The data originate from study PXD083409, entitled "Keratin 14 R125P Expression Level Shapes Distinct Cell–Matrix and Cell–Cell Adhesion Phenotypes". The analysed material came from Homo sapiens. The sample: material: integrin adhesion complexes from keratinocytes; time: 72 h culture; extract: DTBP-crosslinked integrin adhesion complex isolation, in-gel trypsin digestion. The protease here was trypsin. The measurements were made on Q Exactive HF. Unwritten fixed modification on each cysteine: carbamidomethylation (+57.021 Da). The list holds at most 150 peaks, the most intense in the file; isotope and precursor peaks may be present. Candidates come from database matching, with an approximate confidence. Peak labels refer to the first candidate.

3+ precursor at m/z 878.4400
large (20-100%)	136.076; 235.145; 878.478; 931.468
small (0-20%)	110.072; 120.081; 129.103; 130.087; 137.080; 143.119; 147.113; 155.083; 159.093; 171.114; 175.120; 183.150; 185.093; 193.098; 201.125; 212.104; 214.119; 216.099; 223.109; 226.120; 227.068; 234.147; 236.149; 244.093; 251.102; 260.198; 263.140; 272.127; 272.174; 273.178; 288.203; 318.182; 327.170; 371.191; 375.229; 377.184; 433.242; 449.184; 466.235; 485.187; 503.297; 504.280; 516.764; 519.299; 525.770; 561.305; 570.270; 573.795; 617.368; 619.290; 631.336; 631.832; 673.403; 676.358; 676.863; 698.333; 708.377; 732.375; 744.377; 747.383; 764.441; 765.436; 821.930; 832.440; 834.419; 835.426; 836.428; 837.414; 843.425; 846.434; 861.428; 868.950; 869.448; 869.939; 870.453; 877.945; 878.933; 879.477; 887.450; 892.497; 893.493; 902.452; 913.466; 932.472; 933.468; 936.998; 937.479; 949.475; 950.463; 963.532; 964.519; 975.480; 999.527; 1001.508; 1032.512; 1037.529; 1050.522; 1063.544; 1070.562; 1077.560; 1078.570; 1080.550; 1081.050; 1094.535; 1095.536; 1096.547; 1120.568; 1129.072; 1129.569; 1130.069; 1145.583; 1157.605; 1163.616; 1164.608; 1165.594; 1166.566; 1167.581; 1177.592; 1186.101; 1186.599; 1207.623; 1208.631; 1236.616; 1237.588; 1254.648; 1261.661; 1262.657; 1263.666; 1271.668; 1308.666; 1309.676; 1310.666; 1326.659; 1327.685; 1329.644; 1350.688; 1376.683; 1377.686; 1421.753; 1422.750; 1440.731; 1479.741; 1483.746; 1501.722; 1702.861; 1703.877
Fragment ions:
y1	147.113
y2	234.147
y4	433.242
y5	504.280
y6	561.305
y7	747.383
y8	834.419
y9^2+	466.235
y10	1094.535
y11	1207.623
y12	1308.666
y13	1421.753
y18^2+	936.998
y19^2+	1001.508
y21^2+	1080.550
y22^2+	1129.072
y23^2+	1186.101
b2	263.140
b3	377.184
b9	931.468
b16	1702.861
y1-H2O	129.103
y1-NH3	130.087
y9-H2O	913.466
y22-NH3^2+	1120.568
b16-NH3^2+	843.425
a2	235.145
int AV-CO	143.119
int PG	155.083
int AV	171.114
int PS	185.093
int NP	212.104
int VN	214.119
int QS	216.099
int PSWGAA	570.270
imm(H)	110.072
imm(Y)	136.076
imm(W)	159.093
imm(Y) iso1	137.080
a2 iso1	236.149
y8 iso1	835.426
b9 iso1	932.472
b9 iso2	933.468
y21^2+ iso1	1081.050
y10 iso1	1095.536
y10 iso2	1096.547
y22^2+ iso1	1129.569
y22^2+ iso2	1130.069
y23^2+ iso1	1186.599
y11 iso1	1208.631
y12 iso1	1309.676
y13 iso1	1422.750
b16 iso1	1703.877
Peptide matches: {"YVNPGTEAVSGHITIYPSWGAAQSK": 0.99}
Modified residues: none
Formula: C119H177N31O37
Monoisotopic mass: 2632.2922 Da
Share of listed intensity explained: 42%
Bonds covered: 18 of 24
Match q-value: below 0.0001
From protein: Laminin subunit alpha-3 (LAMA3, Q16787)
Protein positions: 791-815
Measured neutral mass: 2632.298 Da